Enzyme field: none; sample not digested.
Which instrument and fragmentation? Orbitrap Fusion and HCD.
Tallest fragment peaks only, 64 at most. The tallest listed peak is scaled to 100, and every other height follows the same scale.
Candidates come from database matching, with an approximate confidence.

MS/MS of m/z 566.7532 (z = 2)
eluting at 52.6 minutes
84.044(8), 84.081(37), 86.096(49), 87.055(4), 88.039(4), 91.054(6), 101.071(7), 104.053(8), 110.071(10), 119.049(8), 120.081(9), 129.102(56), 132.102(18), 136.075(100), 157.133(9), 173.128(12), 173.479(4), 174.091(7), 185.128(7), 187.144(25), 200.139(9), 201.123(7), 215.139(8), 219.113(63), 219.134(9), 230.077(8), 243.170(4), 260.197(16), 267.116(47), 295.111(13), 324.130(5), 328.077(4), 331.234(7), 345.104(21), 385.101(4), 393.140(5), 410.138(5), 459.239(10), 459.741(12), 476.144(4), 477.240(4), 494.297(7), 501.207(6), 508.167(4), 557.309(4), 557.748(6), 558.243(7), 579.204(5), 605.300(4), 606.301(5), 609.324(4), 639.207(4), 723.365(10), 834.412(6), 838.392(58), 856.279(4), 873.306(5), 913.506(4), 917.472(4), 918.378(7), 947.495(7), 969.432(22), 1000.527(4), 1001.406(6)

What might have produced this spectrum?
YMDNDYAKL 99%

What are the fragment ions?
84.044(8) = ?, 84.081(37) = imm(K-NH3), 86.096(49) = imm(L/I), 87.055(4) = imm(N), 88.039(4) = imm(D), 91.054(6) = ?, 101.071(7) = ?, 104.053(8) = imm(M), 110.071(10) = ?, 119.049(8) = ?, 120.081(9) = ?, 129.102(56) = ?, 132.102(18) = y1, 136.075(100) = imm(Y), 157.133(9) = ?, 173.128(12) = ?, 173.479(4) = ?, 174.091(7) = ?, 185.128(7) = ?, 187.144(25) = ?, 200.139(9) = internal AK, 201.123(7) = ?, 215.139(8) = ?, 219.113(63) = ?, 219.134(9) = ?, 230.077(8) = internal DN, 243.170(4) = y2-NH3, 260.197(16) = y2, 267.116(47) = a2, 295.111(13) = b2, 324.130(5) = ?, 328.077(4) = ?, 331.234(7) = y3, 345.104(21) = internal DND, 385.101(4) = ?, 393.140(5) = internal NDY, 410.138(5) = b3, 459.239(10) = ?, 459.741(12) = ?, 476.144(4) = internal MDND, 477.240(4) = ?, 494.297(7) = y4, 501.207(6) = b8 2+, 508.167(4) = internal DNDY, 557.309(4) = ?, 557.748(6) = p-H2O 2+, 558.243(7) = p-NH3 2+, 579.204(5) = ?, 605.300(4) = ?, 606.301(5) = ?, 609.324(4) = y5, 639.207(4) = b5, 723.365(10) = y6, 834.412(6) = ?, 838.392(58) = y7, 856.279(4) = b7-NH3, 873.306(5) = b7, 913.506(4) = ?, 917.472(4) = ?, 918.378(7) = ?, 947.495(7) = ?, 969.432(22) = y8, 1000.527(4) = ?, 1001.406(6) = b8